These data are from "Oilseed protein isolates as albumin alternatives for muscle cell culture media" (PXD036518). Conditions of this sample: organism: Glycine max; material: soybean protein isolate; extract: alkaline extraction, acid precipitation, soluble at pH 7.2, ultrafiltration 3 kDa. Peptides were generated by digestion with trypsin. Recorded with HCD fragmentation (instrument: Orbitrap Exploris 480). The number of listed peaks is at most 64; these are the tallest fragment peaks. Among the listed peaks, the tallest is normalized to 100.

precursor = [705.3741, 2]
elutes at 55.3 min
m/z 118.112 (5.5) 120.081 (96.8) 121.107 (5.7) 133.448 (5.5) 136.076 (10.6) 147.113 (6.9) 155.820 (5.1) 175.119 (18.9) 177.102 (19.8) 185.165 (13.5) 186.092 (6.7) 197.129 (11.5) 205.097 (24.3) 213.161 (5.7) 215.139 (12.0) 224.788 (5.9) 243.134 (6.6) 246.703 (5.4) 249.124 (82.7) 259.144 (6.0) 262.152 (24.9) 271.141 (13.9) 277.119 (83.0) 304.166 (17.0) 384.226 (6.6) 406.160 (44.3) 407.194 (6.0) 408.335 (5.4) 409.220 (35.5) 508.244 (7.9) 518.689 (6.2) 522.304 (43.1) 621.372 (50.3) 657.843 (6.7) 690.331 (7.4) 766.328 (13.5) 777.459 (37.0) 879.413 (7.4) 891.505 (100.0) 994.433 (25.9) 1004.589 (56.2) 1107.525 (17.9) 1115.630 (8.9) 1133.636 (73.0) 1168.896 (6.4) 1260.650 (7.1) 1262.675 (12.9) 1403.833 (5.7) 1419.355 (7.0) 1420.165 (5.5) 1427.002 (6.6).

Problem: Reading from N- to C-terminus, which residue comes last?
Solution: Arginine [R].

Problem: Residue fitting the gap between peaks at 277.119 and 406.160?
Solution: Between the peaks lies a gap of 129.041, matching glutamate (E), for which the residue mass is 129.043.

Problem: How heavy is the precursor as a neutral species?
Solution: 1408.734 Da, which is the difference m/z − 1.00728 multiplied by 2.

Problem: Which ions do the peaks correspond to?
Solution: y(1) = 175.119, y(2) = 262.152, y(3) = 409.220, y(4) = 522.304, y(5) = 621.372, y(6) = 777.459, y(7) = 891.505, y(8) = 1004.589, y(9) = 1133.636, y(10) = 1262.675, b(2) = 277.119, b(3) = 406.160, y(9)-18 = 1115.630, a(2) = 249.124, VL-28 internal = 185.165, VL internal = 213.161, EI-28 internal = 215.139, EI internal = 243.134, NK(fo) internal = 271.141, INK(fo) internal = 384.226, immonium F = 120.081

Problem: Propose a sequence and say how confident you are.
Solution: FEEINK(fo)VLFSR (good, 90%)

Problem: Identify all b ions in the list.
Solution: b2 and b3.

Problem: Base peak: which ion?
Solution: The ion y(7) gives the peak at m/z 891.505; it corresponds to the last 7 residues (NKVLFSR), charge 1+.

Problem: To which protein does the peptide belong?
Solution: Beta-conglycinin alpha subunit 1 (CG-3, P0DO16, Glycine max), residues 350 to 360; the same sequence is also encoded elsewhere (other genes: 5).